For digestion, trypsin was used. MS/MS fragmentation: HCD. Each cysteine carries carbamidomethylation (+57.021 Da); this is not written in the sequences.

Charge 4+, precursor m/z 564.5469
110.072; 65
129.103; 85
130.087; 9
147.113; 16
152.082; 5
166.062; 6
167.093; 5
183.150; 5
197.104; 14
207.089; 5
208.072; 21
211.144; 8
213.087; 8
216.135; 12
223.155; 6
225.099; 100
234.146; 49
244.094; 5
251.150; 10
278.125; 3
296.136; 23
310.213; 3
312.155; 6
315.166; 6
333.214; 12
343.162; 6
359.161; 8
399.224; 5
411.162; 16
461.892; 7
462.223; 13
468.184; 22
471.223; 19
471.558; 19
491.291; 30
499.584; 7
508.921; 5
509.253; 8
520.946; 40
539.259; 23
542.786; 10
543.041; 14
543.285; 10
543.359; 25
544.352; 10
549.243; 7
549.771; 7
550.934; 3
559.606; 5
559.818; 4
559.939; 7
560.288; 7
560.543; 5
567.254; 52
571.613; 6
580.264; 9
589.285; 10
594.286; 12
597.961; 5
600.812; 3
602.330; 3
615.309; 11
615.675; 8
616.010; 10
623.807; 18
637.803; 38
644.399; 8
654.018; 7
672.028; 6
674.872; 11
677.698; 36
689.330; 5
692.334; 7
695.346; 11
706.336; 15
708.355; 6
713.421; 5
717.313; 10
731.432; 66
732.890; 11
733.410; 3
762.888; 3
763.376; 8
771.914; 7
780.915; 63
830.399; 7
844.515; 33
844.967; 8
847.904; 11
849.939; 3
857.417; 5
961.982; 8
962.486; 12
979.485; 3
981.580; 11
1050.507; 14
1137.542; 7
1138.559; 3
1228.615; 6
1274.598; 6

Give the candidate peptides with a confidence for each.
  SHAN(+0.98)GVKPDVMHHISTPLVSK [99%]

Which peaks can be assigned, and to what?
225.099 b2+ | 129.103 y1-H2O+ | 731.432 y7+ | 110.072 imm H | 780.915 y14++ | 567.254 b6+ | 234.146 y2+ | 520.946 y14+++ | 637.803 b12++ | 677.698 y19+++ | 844.515 y8+ | 491.291 y9++ | 296.136 b3+ | 539.259 a6+ | 468.184 b5+ | 471.558 b13+++ isotope | 471.223 b13+++ | 147.113 y1+ | 411.162 b4+ | 706.336 b13++ | 543.041 y20++++ isotope | 197.104 a2+ | 962.486 b18++ isotope | 333.214 y3+ | 216.135 y2-H2O+ | 695.346 b7+ | 981.580 y9+ | 847.904 b16-H2O++ | 674.872 y12++ | 616.010 y17+++ isotope | 542.786 y20++++ | 251.150 HI internal | 717.313 PDVMHH internal | 130.087 y1-NH3+ | 213.087 PD internal | 644.399 y6+ | 961.982 b18++ | 615.675 y17+++ | 844.967 y15++ | 211.144 PL internal | 509.253 b14+++ isotope | 560.288 parent-NH3++++ | 654.018 y18+++ | 771.914 y14-H2O++ | 549.243 b6-H2O+ | 1137.542 b11+ | 312.155 PDV internal | 223.155 HI-CO internal | 571.613 b16+++ | 1274.598 b12+ | 343.162 AN(+0.98)GV internal | 713.421 y7-H2O+ | 183.150 PL-CO internal | 508.921 b14+++ | 244.094 AN(+0.98)G internal | 207.089 b2-H2O+ | 560.543 parent-NH3++++ isotope | 399.224 ISTP internal | 559.818 y10++ | 310.213 PLV internal | 278.125 b3-H2O+